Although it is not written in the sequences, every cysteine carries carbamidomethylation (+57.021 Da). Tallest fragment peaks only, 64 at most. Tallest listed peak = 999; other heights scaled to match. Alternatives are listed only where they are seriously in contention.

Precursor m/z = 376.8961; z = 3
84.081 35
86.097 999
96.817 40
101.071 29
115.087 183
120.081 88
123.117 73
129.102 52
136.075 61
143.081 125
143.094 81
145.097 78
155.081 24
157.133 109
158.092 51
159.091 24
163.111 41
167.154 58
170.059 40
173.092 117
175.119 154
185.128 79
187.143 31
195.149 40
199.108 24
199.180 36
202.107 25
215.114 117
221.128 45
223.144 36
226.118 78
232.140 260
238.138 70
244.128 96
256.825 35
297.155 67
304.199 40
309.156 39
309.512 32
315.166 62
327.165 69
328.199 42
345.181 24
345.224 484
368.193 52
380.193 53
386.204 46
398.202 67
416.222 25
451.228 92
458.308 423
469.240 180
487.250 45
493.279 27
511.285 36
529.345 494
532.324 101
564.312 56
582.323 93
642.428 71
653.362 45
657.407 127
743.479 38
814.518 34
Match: AATAATIALLGR (confidence 99%)
Theoretical neutral mass: 1127.6663 Da | Backbone bonds with an ion: 10 of 11 | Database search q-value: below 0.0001
Labelled peaks:
84.081 35 unassigned
86.097 999 L/I immonium
96.817 40 unassigned
101.071 29 unassigned
115.087 183 a2
120.081 88 unassigned
123.117 73 unassigned
129.102 52 unassigned
136.075 61 unassigned
143.081 125 b2
143.094 81 unassigned
145.097 78 internal-AT-CO
155.081 24 internal-AT-H2O
157.133 109 internal-IA-CO
158.092 51 y1-NH3
159.091 24 unassigned
163.111 41 unassigned
167.154 58 unassigned
170.059 40 unassigned
173.092 117 internal-AT
175.119 154 y1
185.128 79 internal-IA
187.143 31 unassigned
195.149 40 unassigned
199.108 24 unassigned
199.180 36 unassigned
202.107 25 unassigned
215.114 117 y2-NH3
221.128 45 unassigned
223.144 36 unassigned
226.118 78 b3-H2O
232.140 260 y2
238.138 70 unassigned
244.128 96 b3
256.825 35 unassigned
297.155 67 b4-H2O
304.199 40 unassigned
309.156 39 unassigned
309.512 32 unassigned
315.166 62 b4
327.165 69 unassigned
328.199 42 y3-NH3
345.181 24 unassigned
345.224 484 y3
368.193 52 b5-H2O
380.193 53 unassigned
386.204 46 b5
398.202 67 unassigned
416.222 25 unassigned
451.228 92 unassigned
458.308 423 y4
469.240 180 b6-H2O
487.250 45 b6
493.279 27 unassigned
511.285 36 unassigned
529.345 494 y5
532.324 101 unassigned
564.312 56 unassigned
582.323 93 b7-H2O
642.428 71 y6
653.362 45 b8-H2O
657.407 127 unassigned
743.479 38 y7
814.518 34 y8

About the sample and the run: Sample details: organism: Synechococcus; treatment: cyanophage infection. enzyme=trypsin. The spectra come from Q Exactive, and fragmentation was by HCD.